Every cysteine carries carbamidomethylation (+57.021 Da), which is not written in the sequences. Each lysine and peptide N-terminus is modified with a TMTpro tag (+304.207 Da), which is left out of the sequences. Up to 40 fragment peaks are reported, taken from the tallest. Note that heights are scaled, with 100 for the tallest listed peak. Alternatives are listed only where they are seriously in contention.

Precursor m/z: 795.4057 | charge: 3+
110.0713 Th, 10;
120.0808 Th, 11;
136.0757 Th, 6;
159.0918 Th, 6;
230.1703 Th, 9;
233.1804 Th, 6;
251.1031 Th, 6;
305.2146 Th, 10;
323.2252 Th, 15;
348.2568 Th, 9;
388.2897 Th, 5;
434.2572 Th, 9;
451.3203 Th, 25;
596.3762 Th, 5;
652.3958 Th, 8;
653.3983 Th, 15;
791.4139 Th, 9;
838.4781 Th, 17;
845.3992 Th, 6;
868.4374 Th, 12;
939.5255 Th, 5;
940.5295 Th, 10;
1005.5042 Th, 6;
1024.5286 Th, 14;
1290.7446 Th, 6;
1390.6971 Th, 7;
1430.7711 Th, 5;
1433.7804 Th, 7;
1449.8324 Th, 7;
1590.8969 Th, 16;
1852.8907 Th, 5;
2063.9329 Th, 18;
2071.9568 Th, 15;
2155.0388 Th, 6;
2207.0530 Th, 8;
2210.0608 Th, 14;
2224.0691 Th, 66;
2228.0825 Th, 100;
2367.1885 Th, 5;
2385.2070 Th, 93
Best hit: EVQGFESSTFQGYFK and a sodium ion in place of a proton (+21.982 Da), position not fixed by the fragments
Certainty: 40%
Also possible: none of these, probability 60%
Neutral mass: 2383.195 Da
What each peak is:
immonium F: 120.0808
immonium Y: 136.0757
intact tag: 305.2146
b1+: 434.2572
y1+: 451.3203

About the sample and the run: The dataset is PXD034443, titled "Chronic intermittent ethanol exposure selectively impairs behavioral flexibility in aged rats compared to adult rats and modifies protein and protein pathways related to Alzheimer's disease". The biological source of the sample is Rattus norvegicus. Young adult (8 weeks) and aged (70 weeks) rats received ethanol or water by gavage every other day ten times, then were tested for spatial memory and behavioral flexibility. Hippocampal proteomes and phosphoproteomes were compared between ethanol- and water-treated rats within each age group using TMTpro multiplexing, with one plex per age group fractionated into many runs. Conditions of this sample: material: hippocampus; time: aged (70 weeks old at start); tmt mix: ethanol gavage and water gavage rats; fraction: 4. The protease used was trypsin. Measured on Q Exactive HF.